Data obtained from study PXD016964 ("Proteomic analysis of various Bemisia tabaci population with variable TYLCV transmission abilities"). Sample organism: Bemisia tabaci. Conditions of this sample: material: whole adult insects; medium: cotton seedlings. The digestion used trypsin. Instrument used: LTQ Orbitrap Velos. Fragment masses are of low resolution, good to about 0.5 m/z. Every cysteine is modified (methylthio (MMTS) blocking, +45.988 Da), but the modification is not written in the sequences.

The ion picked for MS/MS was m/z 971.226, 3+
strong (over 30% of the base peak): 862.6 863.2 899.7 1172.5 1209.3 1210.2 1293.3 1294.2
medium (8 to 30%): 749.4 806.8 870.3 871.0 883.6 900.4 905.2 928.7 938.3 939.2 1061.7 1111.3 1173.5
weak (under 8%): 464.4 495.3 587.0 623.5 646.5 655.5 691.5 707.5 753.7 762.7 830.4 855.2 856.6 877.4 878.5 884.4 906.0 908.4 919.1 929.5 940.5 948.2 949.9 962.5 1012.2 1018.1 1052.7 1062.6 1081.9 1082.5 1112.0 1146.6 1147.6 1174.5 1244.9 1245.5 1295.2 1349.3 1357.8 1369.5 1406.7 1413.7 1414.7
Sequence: VVQPAPVVVKEPYPVHPVVQPVVHAAR
Probability: 0.99
Could also be: none in contention
Share of listed intensity explained: 51% | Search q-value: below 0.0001 | From protein: Cuticle protein (BEMITA_LOCUS8032, A0A9P0AAP2) | Measured neutral mass: 2910.656 Da
Marked peaks: 495.3 [b(5)], 691.5 [b(7)], 749.4 [y(7)], 753.7 [y(14)++], 806.8 [y(22)+++], 862.6 [y(24)+++], 870.3 [b(16)++], 877.4 [y(8)], 883.6 [y(16)++], 905.2 [y(25)+++], 919.1 [b(17)++], 938.3 [y(26)+++], 948.2 [y(17)++], 1012.2 [y(18)++], 1018.1 [b(19)++], 1061.7 [y(19)++], 1111.3 [y(20)++], 1146.6 [b(11)], 1147.6 [b(11) 13C], 1172.5 [y(11)], 1173.5 [y(11) 13C], 1209.3 [y(22)++], 1244.9 [y(23)++], 1293.3 [y(24)++], 1369.5 [b(26)++]